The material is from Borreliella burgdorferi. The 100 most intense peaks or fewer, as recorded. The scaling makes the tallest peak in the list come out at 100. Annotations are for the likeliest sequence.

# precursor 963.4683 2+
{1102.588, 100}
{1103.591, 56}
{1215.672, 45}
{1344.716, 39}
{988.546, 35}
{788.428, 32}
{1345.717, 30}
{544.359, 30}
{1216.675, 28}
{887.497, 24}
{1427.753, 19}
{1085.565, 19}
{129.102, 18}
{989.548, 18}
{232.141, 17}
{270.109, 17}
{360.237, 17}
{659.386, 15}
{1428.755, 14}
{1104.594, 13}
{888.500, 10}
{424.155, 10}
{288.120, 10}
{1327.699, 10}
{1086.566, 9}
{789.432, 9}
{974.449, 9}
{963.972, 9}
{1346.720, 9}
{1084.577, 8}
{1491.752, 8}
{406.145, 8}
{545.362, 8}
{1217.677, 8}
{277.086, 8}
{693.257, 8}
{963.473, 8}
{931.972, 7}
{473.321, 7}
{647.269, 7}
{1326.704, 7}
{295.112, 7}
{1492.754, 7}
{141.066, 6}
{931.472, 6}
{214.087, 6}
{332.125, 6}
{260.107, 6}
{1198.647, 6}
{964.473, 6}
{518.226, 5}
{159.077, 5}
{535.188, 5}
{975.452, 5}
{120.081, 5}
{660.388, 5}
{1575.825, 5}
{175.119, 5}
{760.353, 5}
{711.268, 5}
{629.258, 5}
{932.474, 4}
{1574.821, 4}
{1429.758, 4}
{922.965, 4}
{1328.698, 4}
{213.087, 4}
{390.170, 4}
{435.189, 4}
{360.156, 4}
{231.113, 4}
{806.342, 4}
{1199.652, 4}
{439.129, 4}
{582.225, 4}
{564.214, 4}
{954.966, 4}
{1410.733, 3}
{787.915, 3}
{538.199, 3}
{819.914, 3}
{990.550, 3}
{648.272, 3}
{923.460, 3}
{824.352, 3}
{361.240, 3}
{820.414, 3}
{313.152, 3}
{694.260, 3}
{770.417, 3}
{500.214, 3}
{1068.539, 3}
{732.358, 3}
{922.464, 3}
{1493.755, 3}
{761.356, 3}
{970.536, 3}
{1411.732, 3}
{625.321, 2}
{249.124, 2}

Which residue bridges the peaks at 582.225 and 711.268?
The residue mass of glutamate (E) is 129.043, which matches the gap of 129.043.

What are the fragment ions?
175.12 y1 +R, 232.14 y2 +G, 360.24 y3 +K, 473.32 y4 +I, 544.36 y5 +A, 659.39 y6 +D, 788.43 y7 +E, 887.50 y8 +V, 988.55 y9 +T, 1102.59 y10 +N, 1215.67 y11 +I, 1344.72 y12 +E, 1491.75 y13 +M(+15.99), 819.91 y14²⁺ +F, 159.08 b2 +GT, 288.12 b3 +E, 435.19 b4 +F, 582.23 b5 +M(+15.99), 711.27 b6 +E, 824.35 b7 +I, 770.42 y7-H2O, 970.54 y9-H2O, 1084.58 y10-H2O, 1085.57 y10-NH3, 1198.65 y11-NH3, 1326.70 y12-H2O, 1327.70 y12-NH3, 1427.75 y13-CH4SO, 1574.82 y14-CH4SO, 787.92 y14-CH4SO²⁺, 141.07 b2-H2O, 270.11 b3-H2O, 518.23 b5-CH4SO, 564.21 b5-H2O, 647.27 b6-CH4SO, 693.26 b6-H2O, 760.35 b7-CH4SO, 806.34 b7-H2O, 975.45 b9-CH4SO, 931.47 precursor-CH4SO²⁺, 954.97 precursor-NH3²⁺, 963.47 precursor²⁺, 277.09 int. M(+15.99)E, 295.11 int. FM(+15.99), 390.17 int. M(+15.99)EI, 406.15 int. EFM(+15.99)-H2O, 424.16 int. EFM(+15.99), 120.08 immonium F, 361.24 y3+i, 545.36 y5+i, 648.27 b6-CH4SO+i, 660.39 y6+i, 694.26 b6-H2O+i, 761.36 b7-CH4SO+i, 789.43 y7+i, 820.41 y14²⁺+i, 888.50 y8+i, 931.97 precursor-CH4SO²⁺+i, 932.47 precursor-CH4SO²⁺+2i, 963.97 precursor²⁺+i, 964.47 precursor²⁺+2i, 989.55 y9+i, 990.55 y9+2i, 1086.57 y10-NH3+i, 1103.59 y10+i, 1104.59 y10+2i, 1199.65 y11-NH3+i, 1216.68 y11+i, 1217.68 y11+2i, 1328.70 y12-NH3+i, 1345.72 y12+i, 1346.72 y12+2i, 1428.76 y13-CH4SO+i, 1429.76 y13-CH4SO+2i, 1492.75 y13+i, 1493.76 y13+2i, 1575.83 y14-CH4SO+i

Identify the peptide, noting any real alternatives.
GTEFM(+15.99)EINTVEDAIKGR [almost certain]

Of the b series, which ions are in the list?
b2, b3, b4, b5, b6 and b7.

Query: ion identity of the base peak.
The ion y10 gives the peak at m/z 1102.588; it corresponds to the last 10 residues (NTVEDAIKGR), charge 1+.

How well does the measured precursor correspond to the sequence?
Compared with the calculated m/z (963.4673), the error amounts to +1.0 ppm.

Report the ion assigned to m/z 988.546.
m/z 988.546 is due to y9, that is, the last 9 residues (TVEDAIKGR), charge 1+.